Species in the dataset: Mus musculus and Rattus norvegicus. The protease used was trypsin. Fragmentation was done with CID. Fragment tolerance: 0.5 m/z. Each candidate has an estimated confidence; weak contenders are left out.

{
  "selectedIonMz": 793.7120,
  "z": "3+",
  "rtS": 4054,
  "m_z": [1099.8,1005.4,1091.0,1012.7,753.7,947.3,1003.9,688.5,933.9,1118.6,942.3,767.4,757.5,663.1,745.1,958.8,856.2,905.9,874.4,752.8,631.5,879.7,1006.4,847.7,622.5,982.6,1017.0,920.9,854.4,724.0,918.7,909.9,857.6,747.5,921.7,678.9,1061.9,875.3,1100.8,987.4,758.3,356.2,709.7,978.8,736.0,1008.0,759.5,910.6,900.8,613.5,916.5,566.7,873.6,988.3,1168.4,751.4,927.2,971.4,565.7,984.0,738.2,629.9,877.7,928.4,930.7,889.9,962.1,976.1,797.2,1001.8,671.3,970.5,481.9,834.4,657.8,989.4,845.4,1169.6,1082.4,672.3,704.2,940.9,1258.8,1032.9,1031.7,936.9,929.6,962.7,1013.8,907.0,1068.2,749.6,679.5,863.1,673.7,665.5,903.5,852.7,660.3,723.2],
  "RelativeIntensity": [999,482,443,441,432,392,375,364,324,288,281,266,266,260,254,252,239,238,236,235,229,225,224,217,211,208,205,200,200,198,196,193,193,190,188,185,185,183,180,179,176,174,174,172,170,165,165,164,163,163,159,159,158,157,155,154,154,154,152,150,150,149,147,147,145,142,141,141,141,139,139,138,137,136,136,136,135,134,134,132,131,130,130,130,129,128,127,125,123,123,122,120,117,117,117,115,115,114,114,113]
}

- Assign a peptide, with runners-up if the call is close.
  STGKPTLYNVSLIMSDTGGTC(pam)Y, highly likely

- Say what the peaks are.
  356.2,y2
481.9,b9^2
631.5,b12^2
753.7,b14^2
797.2,b15^2
874.4,y8
933.9,b18^2
962.1,b19^2
1005.4,y9
1006.4,y9 isotope
1012.7,b20^2
1099.8,b21^2
1118.6,y10

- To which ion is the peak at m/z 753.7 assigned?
  Ion: b14^2. m/z: 753.7. Corresponds to the first 14 residues (STGKPTLYNVSLIM), charge 2+.